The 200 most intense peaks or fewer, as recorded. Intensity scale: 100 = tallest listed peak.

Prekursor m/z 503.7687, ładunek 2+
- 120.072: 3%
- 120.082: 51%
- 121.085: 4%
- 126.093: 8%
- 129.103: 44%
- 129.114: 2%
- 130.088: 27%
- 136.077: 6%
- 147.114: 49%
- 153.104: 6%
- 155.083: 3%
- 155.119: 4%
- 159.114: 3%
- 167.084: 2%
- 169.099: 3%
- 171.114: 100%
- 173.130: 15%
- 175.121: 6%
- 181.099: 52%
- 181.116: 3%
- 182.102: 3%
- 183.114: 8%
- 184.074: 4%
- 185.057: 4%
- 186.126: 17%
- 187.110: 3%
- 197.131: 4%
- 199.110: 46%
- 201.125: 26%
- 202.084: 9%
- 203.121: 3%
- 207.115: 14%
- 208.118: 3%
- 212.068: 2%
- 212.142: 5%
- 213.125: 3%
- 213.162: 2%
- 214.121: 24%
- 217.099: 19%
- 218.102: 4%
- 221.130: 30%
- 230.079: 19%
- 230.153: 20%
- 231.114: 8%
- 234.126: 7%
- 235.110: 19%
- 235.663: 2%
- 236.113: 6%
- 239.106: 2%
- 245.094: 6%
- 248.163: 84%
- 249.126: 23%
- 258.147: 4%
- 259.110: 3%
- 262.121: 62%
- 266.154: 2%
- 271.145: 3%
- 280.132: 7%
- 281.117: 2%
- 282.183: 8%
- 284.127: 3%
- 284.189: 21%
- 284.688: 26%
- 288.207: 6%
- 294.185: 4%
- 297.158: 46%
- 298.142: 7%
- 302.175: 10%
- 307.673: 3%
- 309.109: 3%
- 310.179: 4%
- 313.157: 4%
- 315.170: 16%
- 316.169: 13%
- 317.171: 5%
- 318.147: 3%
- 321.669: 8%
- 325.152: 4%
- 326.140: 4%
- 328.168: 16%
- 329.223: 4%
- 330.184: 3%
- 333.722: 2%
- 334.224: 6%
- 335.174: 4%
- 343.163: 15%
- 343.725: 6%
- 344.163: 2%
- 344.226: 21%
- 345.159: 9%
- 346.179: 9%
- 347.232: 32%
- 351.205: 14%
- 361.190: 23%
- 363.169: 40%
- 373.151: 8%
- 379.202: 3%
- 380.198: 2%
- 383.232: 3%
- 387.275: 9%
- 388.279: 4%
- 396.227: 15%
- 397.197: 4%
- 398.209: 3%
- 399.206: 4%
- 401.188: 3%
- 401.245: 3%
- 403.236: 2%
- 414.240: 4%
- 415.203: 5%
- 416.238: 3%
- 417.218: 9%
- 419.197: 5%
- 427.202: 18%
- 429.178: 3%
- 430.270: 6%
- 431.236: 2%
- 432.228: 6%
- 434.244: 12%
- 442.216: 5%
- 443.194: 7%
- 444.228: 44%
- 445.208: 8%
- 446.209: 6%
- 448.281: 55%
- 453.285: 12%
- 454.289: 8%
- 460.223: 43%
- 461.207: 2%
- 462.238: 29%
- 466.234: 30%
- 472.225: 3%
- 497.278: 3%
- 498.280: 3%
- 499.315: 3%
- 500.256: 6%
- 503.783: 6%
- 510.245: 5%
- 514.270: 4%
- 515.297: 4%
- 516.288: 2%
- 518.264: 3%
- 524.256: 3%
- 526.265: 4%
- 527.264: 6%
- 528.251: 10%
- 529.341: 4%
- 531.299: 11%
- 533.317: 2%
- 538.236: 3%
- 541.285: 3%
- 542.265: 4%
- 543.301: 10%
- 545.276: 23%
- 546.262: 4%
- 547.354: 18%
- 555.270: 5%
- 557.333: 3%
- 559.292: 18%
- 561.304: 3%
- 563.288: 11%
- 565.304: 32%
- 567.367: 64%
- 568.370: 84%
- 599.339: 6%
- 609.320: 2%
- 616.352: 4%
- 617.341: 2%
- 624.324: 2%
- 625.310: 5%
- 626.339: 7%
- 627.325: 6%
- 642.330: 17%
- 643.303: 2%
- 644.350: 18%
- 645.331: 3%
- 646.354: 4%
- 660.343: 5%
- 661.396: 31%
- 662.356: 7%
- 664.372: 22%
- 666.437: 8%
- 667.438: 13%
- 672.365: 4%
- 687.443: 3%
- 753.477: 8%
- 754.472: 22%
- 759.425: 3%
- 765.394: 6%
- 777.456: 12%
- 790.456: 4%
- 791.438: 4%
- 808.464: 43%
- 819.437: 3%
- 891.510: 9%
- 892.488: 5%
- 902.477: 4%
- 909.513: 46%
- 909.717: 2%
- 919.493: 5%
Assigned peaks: {"147.114": "y1 +K", "294.185": "y2 +F", "351.205": "y3 +G", "466.234": "y4 +N(deam)", "565.304": "y5 +V", "664.372": "y6 +V", "777.456": "y7 +L", "892.488": "y8 +D", "230.079": "b2 +ND", "343.163": "b3 +L", "129.103": "y1-H2O", "130.088": "y1-NH3", "212.068": "b2-H2O", "325.152": "b3-H2O", "326.140": "b3-NH3", "202.084": "a2", "315.170": "a3", "120.082": "imm. F", "121.085": "imm. F iso1", "344.163": "b3 iso1"}
Putative peptide: NDLVVN(deam)GFK (probable)
Mods: deamidation on N6
Intensity explained: 15%
Neutral mass: 1005.523 Da

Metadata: The enzyme used for digestion was trypsin. For these measurements the instrument was Orbitrap Fusion Lumos and fragmentation was done by HCD.